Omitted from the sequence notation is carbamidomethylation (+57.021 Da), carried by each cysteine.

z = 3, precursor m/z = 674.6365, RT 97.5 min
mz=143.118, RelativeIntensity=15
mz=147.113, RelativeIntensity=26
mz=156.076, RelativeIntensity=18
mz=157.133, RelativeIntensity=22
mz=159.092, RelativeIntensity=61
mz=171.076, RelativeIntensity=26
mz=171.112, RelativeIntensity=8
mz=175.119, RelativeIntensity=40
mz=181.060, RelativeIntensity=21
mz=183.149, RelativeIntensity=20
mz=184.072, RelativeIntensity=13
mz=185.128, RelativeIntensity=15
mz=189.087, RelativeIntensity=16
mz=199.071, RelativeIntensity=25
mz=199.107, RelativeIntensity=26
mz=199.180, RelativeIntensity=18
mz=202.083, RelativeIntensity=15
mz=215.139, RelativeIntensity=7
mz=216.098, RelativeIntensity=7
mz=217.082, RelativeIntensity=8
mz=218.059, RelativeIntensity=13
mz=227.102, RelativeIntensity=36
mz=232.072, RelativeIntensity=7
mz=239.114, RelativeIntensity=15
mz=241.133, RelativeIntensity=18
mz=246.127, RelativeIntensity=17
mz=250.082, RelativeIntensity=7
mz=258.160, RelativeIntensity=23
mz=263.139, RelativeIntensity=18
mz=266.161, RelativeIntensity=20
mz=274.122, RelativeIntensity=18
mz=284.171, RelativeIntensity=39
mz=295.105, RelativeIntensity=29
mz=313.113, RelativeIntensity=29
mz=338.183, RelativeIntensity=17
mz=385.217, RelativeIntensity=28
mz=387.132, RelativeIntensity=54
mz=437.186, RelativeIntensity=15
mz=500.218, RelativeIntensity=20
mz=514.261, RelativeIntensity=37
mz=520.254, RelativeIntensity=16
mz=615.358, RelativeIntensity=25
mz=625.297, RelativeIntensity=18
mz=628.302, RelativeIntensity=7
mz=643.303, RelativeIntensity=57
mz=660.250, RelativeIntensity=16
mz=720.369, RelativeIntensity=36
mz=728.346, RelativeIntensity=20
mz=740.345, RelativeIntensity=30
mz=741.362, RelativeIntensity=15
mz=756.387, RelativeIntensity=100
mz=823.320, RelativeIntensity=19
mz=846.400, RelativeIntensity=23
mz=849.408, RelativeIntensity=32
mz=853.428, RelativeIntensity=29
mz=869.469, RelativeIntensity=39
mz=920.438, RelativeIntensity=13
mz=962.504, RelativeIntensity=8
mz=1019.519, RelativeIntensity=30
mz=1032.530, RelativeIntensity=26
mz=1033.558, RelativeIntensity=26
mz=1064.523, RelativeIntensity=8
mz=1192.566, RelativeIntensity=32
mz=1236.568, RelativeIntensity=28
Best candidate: ESNPECLCYIIEETHK (confidence 0.99)
Precursor error: +0.3 ppm | Backbone bonds with an ion: 11 of 15 | Order taken from the database: E1-S2, P4-L7
Peaks accounted for:
mz=143.118, RelativeIntensity=15, ion=?
mz=147.113, RelativeIntensity=26, ion=y1
mz=156.076, RelativeIntensity=18, ion=?
mz=157.133, RelativeIntensity=22, ion=?
mz=159.092, RelativeIntensity=61, ion=?
mz=171.076, RelativeIntensity=26, ion=?
mz=171.112, RelativeIntensity=8, ion=?
mz=175.119, RelativeIntensity=40, ion=?
mz=181.060, RelativeIntensity=21, ion=?
mz=183.149, RelativeIntensity=20, ion=?
mz=184.072, RelativeIntensity=13, ion=?
mz=185.128, RelativeIntensity=15, ion=?
mz=189.087, RelativeIntensity=16, ion=a2
mz=199.071, RelativeIntensity=25, ion=b2-H2O
mz=199.107, RelativeIntensity=26, ion=?
mz=199.180, RelativeIntensity=18, ion=?
mz=202.083, RelativeIntensity=15, ion=?
mz=215.139, RelativeIntensity=7, ion=?
mz=216.098, RelativeIntensity=7, ion=?
mz=217.082, RelativeIntensity=8, ion=b2
mz=218.059, RelativeIntensity=13, ion=?
mz=227.102, RelativeIntensity=36, ion=?
mz=232.072, RelativeIntensity=7, ion=?
mz=239.114, RelativeIntensity=15, ion=?
mz=241.133, RelativeIntensity=18, ion=?
mz=246.127, RelativeIntensity=17, ion=?
mz=250.082, RelativeIntensity=7, ion=?
mz=258.160, RelativeIntensity=23, ion=?
mz=263.139, RelativeIntensity=18, ion=?
mz=266.161, RelativeIntensity=20, ion=y2-H2O
mz=274.122, RelativeIntensity=18, ion=?
mz=284.171, RelativeIntensity=39, ion=y2
mz=295.105, RelativeIntensity=29, ion=?
mz=313.113, RelativeIntensity=29, ion=b3-H2O
mz=338.183, RelativeIntensity=17, ion=?
mz=385.217, RelativeIntensity=28, ion=y3
mz=387.132, RelativeIntensity=54, ion=int(PEC)
mz=437.186, RelativeIntensity=15, ion=int(LCY)
mz=500.218, RelativeIntensity=20, ion=int(PECL)
mz=514.261, RelativeIntensity=37, ion=y4
mz=520.254, RelativeIntensity=16, ion=?
mz=615.358, RelativeIntensity=25, ion=?
mz=625.297, RelativeIntensity=18, ion=y5-H2O
mz=628.302, RelativeIntensity=7, ion=?
mz=643.303, RelativeIntensity=57, ion=y5
mz=660.250, RelativeIntensity=16, ion=int(PECLC)
mz=720.369, RelativeIntensity=36, ion=?
mz=728.346, RelativeIntensity=20, ion=?
mz=740.345, RelativeIntensity=30, ion=?
mz=741.362, RelativeIntensity=15, ion=?
mz=756.387, RelativeIntensity=100, ion=y6
mz=823.320, RelativeIntensity=19, ion=?
mz=846.400, RelativeIntensity=23, ion=y13²⁺
mz=849.408, RelativeIntensity=32, ion=?
mz=853.428, RelativeIntensity=29, ion=?
mz=869.469, RelativeIntensity=39, ion=y7
mz=920.438, RelativeIntensity=13, ion=?
mz=962.504, RelativeIntensity=8, ion=?
mz=1019.519, RelativeIntensity=30, ion=?
mz=1032.530, RelativeIntensity=26, ion=y8
mz=1033.558, RelativeIntensity=26, ion=?
mz=1064.523, RelativeIntensity=8, ion=?
mz=1192.566, RelativeIntensity=32, ion=y9
mz=1236.568, RelativeIntensity=28, ion=?

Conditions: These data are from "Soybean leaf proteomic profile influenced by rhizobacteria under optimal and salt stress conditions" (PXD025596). Derived from Glycine max. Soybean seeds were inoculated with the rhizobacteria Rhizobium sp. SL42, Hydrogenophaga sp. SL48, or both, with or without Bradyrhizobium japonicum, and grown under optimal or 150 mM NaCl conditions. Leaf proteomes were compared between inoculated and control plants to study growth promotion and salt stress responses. Proteins were proteolysed with trypsin. The data come from Q Exactive HF.